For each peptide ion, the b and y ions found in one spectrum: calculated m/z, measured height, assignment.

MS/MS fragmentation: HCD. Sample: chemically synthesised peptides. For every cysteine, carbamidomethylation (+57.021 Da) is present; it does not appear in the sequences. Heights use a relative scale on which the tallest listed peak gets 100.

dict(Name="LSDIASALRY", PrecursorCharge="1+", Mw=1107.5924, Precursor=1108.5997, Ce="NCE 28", masses=[316.150,338.182,429.234,451.266,500.271,522.303,587.304,609.336,658.341,680.373,771.425,793.457,908.484,927.526], heights=[4,2,3,2,2,2,2,2,7,3,4,100,6,16], label=["b_3","y_2","b_4","y_3","b_5","y_4","b_6","y_5","b_7","y_6","b_8","y_7","y_8","b_9"])

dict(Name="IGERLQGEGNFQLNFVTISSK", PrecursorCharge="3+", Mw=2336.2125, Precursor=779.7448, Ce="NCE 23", masses=[147.113,234.145,321.177,434.261,456.257,504.790,527.767,535.309,568.819,569.341,601.302,634.377,642.353,665.331,697.399,699.375,721.873,754.421,778.894,781.445,820.918,852.429,883.463,895.488,901.963,940.485,941.489,952.487,1008.572,1019.539,1054.528,1112.572,1136.631,1201.596,1283.699,1329.655,1442.739], heights=[7,7,45,17,3,7,34,38,10,10,66,38,17,93,28,7,41,7,21,41,7,24,21,100,10,14,7,7,86,7,38,3,31,21,10,10,3], label=["y_1","y_2","y_3","y_4","b_4","y_9++","b_10++","y_5","y_10++","b_5","b_11++","y_6","y_11++","b_12++","b_6","y_12++","b_13++","b_7","b_14++","y_7","y_15++","b_15++","b_8","y_8","b_16++","b_9","y_17++","b_17++","y_9","y_18++","b_10","y_20++","y_10","b_11","y_11","b_12","b_13"])

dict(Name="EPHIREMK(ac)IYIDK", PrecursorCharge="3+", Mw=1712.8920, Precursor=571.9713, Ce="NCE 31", masses=[147.113,227.103,262.140,375.224,532.271,538.287,588.813,619.334,651.371,670.345,675.876,744.406,792.932,821.477,893.430,952.517], heights=[62,4,73,20,9,40,11,64,24,7,100,87,4,11,7,4], label=["y_1","b_2","y_2","y_3","b_8++","y_4","b_9++","y_9++","y_5","b_10++","y_10++","y_11++","y_12++","y_6","b_7","y_7"])

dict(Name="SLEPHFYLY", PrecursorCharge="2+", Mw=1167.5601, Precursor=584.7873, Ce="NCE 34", masses=[182.081,201.123,295.165,330.166,356.177,564.278,711.346,742.356,839.409,874.409,968.451,987.493], heights=[100,75,29,6,4,18,46,20,25,56,7,16], label=["y_1","b_2","y_2","b_3","b_6++","b_5","b_6","y_5","y_6","b_7","y_7","b_8"])

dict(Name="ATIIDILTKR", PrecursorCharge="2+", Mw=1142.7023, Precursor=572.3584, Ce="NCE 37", masses=[173.092,175.119,286.176,303.214,315.719,373.232,399.260,404.262,429.774,486.316,514.287,517.346,536.840,630.430,745.457,841.503,858.541,971.625,1072.672], heights=[15,16,7,3,3,4,2,12,11,6,3,22,3,46,100,3,82,23,1], label=["b_2","y_1","b_3","y_2","y_5++","y_6++","b_4","y_3","y_7++","y_8++","b_5","y_4","y_9++","y_5","y_6","b_8","y_7","y_8","y_9"])

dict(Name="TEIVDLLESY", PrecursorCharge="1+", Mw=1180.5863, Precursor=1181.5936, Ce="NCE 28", masses=[231.098,269.113,344.182,443.250,558.277,624.324,671.361,784.445,913.488,1000.520], heights=[25,7,53,21,86,6,100,49,28,11], label=["b_2","y_2","b_3","b_4","b_5","y_5","b_6","b_7","b_8","b_9"])

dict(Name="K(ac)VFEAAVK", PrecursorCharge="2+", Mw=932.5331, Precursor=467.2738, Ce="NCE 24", masses=[147.113,246.181,270.181,317.218,388.255,417.250,517.298,546.292,617.329,664.366,688.366,763.435,787.435], heights=[12,5,28,3,6,3,9,2,3,100,5,17,2], label=["y_1","y_2","b_2","y_3","y_4","b_3","y_5","b_4","b_5","y_6","b_6","y_7","b_7"])

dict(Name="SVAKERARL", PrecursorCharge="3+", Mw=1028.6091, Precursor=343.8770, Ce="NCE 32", masses=[187.108,258.174,322.696,359.240,386.743,422.262,471.796,515.282], heights=[5,6,3,4,9,100,12,1], label=["b_2","y_4++","y_5++","y_3","y_6++","y_7++","y_8++","b_5"])

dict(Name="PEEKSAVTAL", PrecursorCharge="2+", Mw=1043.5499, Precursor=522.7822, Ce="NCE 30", masses=[132.102,203.139,227.103,304.187,321.658,356.145,371.193,403.255,421.716,457.235,484.240,561.324,571.272,642.309,689.419,741.378,818.462,842.425,913.463,947.504], heights=[78,97,36,27,4,24,14,3,44,100,26,3,7,27,6,63,27,52,36,21], label=["y_1","y_2","b_2","y_3","b_6++","b_3","b_7++","y_4","b_8++","b_9++","b_4","y_6","b_5","b_6","y_7","b_7","y_8","b_8","b_9","y_9"])

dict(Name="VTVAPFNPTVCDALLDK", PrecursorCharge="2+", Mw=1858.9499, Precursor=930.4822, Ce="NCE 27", masses=[147.113,201.123,262.140,300.192,371.229,375.224,468.282,488.308,559.345,566.289,615.350,623.311,674.372,729.393,745.371,780.890,830.424,834.403,933.471,1026.562,1034.519,1131.571,1245.614,1392.683,1489.736,1560.773,1659.841], heights=[5,25,10,38,38,11,3,4,8,7,4,10,4,10,100,47,2,21,6,1,6,94,26,8,95,9,2], label=["y_1","b_2","y_2","b_3","b_4","y_3","b_5","y_4","y_5","y_10++","b_6","y_11++","y_6","b_7","y_13++","y_14++","y_15++","y_7","y_8","b_10","y_9","y_10","y_11","y_12","y_13","y_14","y_15"])